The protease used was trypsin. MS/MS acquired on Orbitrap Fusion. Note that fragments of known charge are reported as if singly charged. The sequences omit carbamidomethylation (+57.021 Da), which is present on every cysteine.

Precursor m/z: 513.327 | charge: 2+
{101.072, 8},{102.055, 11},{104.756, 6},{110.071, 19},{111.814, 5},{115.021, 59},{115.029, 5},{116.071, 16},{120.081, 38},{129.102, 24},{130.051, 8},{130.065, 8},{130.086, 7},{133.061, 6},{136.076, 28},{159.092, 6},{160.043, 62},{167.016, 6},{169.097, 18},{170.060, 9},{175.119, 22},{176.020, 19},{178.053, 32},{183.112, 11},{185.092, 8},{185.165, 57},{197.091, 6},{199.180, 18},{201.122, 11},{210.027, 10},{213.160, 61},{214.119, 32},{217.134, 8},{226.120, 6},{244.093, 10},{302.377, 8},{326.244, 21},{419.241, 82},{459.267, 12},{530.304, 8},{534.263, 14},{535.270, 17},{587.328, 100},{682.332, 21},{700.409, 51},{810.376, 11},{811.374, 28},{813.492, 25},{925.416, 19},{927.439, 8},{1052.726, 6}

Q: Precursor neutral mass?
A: Neutral mass = 2 × (m/z − 1.00728) = 1024.639 Da.

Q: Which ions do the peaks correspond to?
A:
y1 175.119
y5 459.267
y6 530.304
y7 587.328
y8 700.409
y9 813.492
b2 213.160
b3 326.244
a2 185.165

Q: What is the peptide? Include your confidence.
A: VLLLGAGGAVR, 0.99